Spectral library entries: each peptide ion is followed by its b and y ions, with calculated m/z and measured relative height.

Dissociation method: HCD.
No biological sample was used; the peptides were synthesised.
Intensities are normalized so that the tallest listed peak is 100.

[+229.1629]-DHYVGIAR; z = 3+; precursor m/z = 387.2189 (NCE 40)
175.119 40 y1
241.632 16 b2^2+
246.156 9 y2
323.163 3 b3^2+
345.197 100 b1
359.240 5 y3
401.208 1 b5^2+
416.262 68 y4
482.256 100 b2
515.330 34 y5
645.319 5 b3
678.393 5 y6

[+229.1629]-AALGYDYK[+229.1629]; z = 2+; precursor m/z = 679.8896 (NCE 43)
301.207 89 b1
372.244 100 b2
376.276 37 y1
485.328 31 b3
539.339 73 y2
542.350 31 b4
654.366 13 y3
705.413 7 b5
817.429 5 y4
820.440 33 b6
874.451 13 y5
983.504 3 b7
987.535 5 y6
1058.572 5 y7

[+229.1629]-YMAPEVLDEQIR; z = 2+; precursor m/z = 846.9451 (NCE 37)
175.119 40 y1
288.203 6 y2
393.234 69 b1
416.262 22 y3
524.274 76 b2
545.304 100 y4
595.311 70 b3
660.331 10 y5
692.364 2 b4
773.415 8 y6
821.406 41 b5
872.484 20 y7
920.475 30 b6
1001.526 6 y8
1033.559 11 b7
1098.579 65 y9
1148.586 25 b8
1169.616 32 y10
1277.629 10 b9
1300.657 36 y11
1405.687 6 b10

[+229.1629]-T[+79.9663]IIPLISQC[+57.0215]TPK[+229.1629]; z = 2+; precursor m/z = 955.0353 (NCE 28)
376.276 7 y1
411.184 28 b1
473.328 44 y2
524.268 11 b2
574.376 9 y3
636.863 10 y9^2+
637.352 100 b3
693.405 3 y10^2+
734.405 7 y4
847.489 7 b5
862.465 4 y5
949.497 33 y6
960.573 16 b6
1062.582 9 y7
1175.664 3 y8
1272.718 100 y9
1385.802 17 y10
1436.742 4 b10
1498.886 17 y11

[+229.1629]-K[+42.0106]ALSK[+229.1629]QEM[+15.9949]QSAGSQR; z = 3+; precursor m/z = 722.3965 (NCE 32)
175.119 58 y1
303.178 9 y2
390.210 5 y3
400.276 67 b1
447.231 16 y4
471.313 27 b2
514.847 33 b5^2+
518.268 15 y5
578.876 49 b6^2+
584.397 20 b3
605.300 16 y6
643.398 100 b7^2+
671.429 8 b4
716.915 16 b8^2+
733.359 17 y7
747.880 7 y11^2+
780.945 19 b9^2+
791.396 11 y12^2+
824.461 11 b10^2+
847.938 9 y13^2+
859.979 13 b11^2+
880.394 9 y8
883.457 27 y14^2+
888.490 9 b12^2+
932.006 10 b13^2+
996.035 16 b14^2+
1285.788 2 b7

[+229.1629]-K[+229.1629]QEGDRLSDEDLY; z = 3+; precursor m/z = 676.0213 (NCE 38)
182.081 73 y1
294.218 13 b1^2+
295.165 13 y2
358.247 10 b2^2+
422.768 17 b3^2+
451.279 7 b4^2+
508.792 47 b5^2+
586.843 10 b6^2+
587.428 10 b1
744.415 33 b9^2+
808.936 10 b10^2+
866.449 100 b11^2+
922.991 7 b12^2+
1010.479 7 y8
1016.578 7 b5

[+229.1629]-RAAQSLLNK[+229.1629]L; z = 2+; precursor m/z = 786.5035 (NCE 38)
386.271 76 b1
457.308 31 b2
489.360 58 y2
528.346 15 b3
603.403 45 y3
656.404 16 b4
716.487 26 y4
720.956 100 b9^2+
743.436 13 b5
829.571 22 y5
856.520 22 b6
916.603 34 y6
969.604 18 b7
1083.647 26 b8
1115.699 15 y8
1186.736 46 y9

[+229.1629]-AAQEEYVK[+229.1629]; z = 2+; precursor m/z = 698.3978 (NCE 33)
301.207 66 b1
372.244 57 b2
376.276 100 y1
475.344 34 y2
500.303 48 b3
629.346 46 b4
638.407 57 y3
758.388 57 b5
767.450 42 y4
896.493 33 y5
921.452 50 b6
1020.520 44 b7
1024.551 26 y6
1095.588 49 y7